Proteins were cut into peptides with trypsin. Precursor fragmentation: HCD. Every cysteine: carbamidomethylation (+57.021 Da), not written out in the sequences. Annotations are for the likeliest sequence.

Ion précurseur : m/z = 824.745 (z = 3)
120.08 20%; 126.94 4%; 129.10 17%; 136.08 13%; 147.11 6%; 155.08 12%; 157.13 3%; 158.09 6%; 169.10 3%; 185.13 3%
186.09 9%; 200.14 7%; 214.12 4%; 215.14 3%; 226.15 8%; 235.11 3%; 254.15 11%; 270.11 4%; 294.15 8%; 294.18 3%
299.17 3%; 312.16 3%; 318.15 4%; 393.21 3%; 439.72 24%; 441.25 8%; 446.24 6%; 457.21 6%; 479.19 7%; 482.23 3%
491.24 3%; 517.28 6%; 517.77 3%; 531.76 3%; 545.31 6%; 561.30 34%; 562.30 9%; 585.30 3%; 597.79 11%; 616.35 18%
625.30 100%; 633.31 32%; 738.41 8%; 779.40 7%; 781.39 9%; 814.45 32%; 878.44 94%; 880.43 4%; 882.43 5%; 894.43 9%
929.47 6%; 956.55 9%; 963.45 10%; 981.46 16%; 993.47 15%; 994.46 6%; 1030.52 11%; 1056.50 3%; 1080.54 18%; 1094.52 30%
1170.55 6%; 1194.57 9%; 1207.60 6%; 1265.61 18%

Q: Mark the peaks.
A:
| m/z | ion |
|---|---|
| 147.11 | y1 +K |
| 294.15 | y2 +M[Oxidation] |
| 457.21 | y3 +Y |
| 625.30 | y5 +PA |
| 781.39 | y7 +GV |
| 878.44 | y8 +P |
| 439.72 | y8^2 |
| 993.47 | y9 +D |
| 1094.52 | y10 +T |
| 1207.60 | y11 +I |
| 200.14 | b2 +AK |
| 446.24 | b4 +VM[Oxidation] |
| 517.28 | b5 +A |
| 616.35 | b6 +V |
| 779.40 | b7 +Y |
| 894.43 | b8 +D |
| 981.46 | b9 +S |
| 491.24 | b9^2 |
| 1080.54 | b10 +V |
| 1194.57 | b11 +N |
| 597.79 | b11^2 |
| 1265.61 | b12 +A |
| 633.31 | b12^2 |
| 129.10 | y1-H2O |
| 393.21 | y3-CH4SO |
| 561.30 | y5-CH4SO |
| 814.45 | y8-CH4SO |
| 929.47 | y9-CH4SO |
| 963.45 | b9-H2O |
| 482.23 | b9-H2O^2 |
| 531.76 | b10-H2O^2 |
| 155.08 | int. PG |
| 157.13 | int. AI-CO |
| 158.09 | int. NA-CO |
| 169.10 | int. PA |
| 185.13 | int. AI |
| 186.09 | int. NA |
| 214.12 | int. VN |
| 215.14 | int. IT |
| 235.11 | int. AY |
| 254.15 | int. PGV |
| 270.11 | int. DPG |
| 299.17 | int. NAI |
| 318.15 | int. VM[Oxidation]A |
| 479.19 | int. PAYM[Oxidation] |
| 585.30 | int. PGVPAY |
| 136.08 | Y immonium |

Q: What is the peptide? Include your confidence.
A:
1) AKVM[Oxidation]AVYDSVNAITDPGVPAYM[Oxidation]K (confident)

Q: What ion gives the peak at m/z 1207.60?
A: The m/z 1207.60 peak is y11, meaning the last 11 residues (ITDPGVPAYMK), charge 1+.